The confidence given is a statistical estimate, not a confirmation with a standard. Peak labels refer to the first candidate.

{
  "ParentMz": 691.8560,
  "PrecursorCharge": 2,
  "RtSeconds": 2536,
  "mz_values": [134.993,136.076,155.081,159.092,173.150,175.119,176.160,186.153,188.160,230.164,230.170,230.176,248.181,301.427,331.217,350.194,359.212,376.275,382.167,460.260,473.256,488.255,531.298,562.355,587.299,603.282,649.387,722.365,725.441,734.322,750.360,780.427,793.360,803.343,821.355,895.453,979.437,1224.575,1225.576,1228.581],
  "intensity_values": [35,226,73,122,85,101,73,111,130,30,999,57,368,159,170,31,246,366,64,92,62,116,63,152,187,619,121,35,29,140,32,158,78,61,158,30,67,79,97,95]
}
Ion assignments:
376.275 → y1 +K(+229.16)
562.355 → y2 +W
649.387 → y3 +S
780.427 → y4 +M
895.453 → y5 +D
359.212 → b1 +(+229.16)-E
488.255 → b2 +E
603.282 → b3 +D
734.322 → b4 +M
821.355 → b5 +S
803.343 → b5-H2O
331.217 → a1
460.260 → a2
793.360 → a5
159.092 → Imm-W
230.170 → whole tag
Leading candidate: (+229.16)-EEDMSWK(+229.16)
Confidence: 99%
Modified residues: a TMT 6/10/11-plex tag on the N-terminus and a TMT 6/10/11-plex tag on K7 | Formula: C55[13C]8H97N11[15N]2O19S | Theoretical neutral mass: 1381.6953 Da | Explained intensity: 61% | Cleavages seen: 6 of 6 | Protein: BRISC and BRCA1-A complex member 1 (Babam1, Q3UI43) | Location: 260-266 | Taxon: Mus musculus | Order taken from the database: none

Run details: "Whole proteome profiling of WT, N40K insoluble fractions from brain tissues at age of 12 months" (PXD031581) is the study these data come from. Sample from Mus musculus. Sample details: run type: fraction series; material: hippocampus; time: 12 months of age; extract: RIPA-insoluble fraction (8 M urea, 2% SDS); tmt mix: wild type and N40K transgenic; fraction: 30. Digest: trypsin. The instrument was Q Exactive HF, and the fragmentation method was HCD.